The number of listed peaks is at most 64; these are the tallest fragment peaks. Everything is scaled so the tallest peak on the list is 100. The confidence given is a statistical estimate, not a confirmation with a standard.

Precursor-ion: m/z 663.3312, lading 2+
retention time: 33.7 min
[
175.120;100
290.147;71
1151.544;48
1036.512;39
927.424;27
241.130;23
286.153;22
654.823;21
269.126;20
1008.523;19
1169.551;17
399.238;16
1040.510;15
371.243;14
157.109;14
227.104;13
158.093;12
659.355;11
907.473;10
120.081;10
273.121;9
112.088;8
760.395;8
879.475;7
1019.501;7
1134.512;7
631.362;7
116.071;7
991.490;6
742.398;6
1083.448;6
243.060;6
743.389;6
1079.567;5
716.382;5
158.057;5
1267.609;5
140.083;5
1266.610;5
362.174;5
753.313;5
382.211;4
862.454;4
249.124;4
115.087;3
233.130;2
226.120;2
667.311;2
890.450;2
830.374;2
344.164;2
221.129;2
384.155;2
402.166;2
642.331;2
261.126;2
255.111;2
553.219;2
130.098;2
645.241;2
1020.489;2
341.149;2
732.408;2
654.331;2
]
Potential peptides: {"REIPYTFEDR": 0.99}
Mass error: +5.0 ppm | Bond coverage: 8 of 9 | Protein match: Serine hydroxymethyltransferase, mitochondrial (SHMT2, P34897) | Position in protein: 305-314 | Organism: Homo sapiens | Measured neutral mass: 1324.648 Da
Fragment matches:
* 175.120 = y1
* 290.147 = y2
* 1151.544 = b9
* 1036.512 = b8
* 927.424 = y7
* 286.153 = b2
* 654.823 = parent-NH3 2+
* 269.126 = b2-NH3
* 1008.523 = a8
* 1169.551 = y9
* 399.238 = b3
* 1040.510 = y8
* 371.243 = a3
* 157.109 = y1-H2O
* 158.093 = y1-NH3
* 659.355 = b5
* 907.473 = b7
* 120.081 = imm(F)
* 273.121 = y2-NH3
* 112.088 = imm(R-NH3)
* 879.475 = a7
* 1134.512 = b9-NH3
* 631.362 = a5
* 742.398 = b6-H2O
* 362.174 = PYT internal
* 753.313 = PYTFED internal
* 382.211 = b3-NH3
* 249.124 = TF internal
* 233.130 = PY-CO internal
* 667.311 = y5
* 890.450 = b7-NH3
* 830.374 = y6
* 344.164 = PYT-H2O internal
* 221.129 = TF-CO internal
* 402.166 = y3-NH3
* 642.331 = b5-NH3
* 261.126 = PY internal
* 654.331 = parent-H2O 2+

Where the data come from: The sample was obtained from Homo sapiens. Fragmentation used: HCD.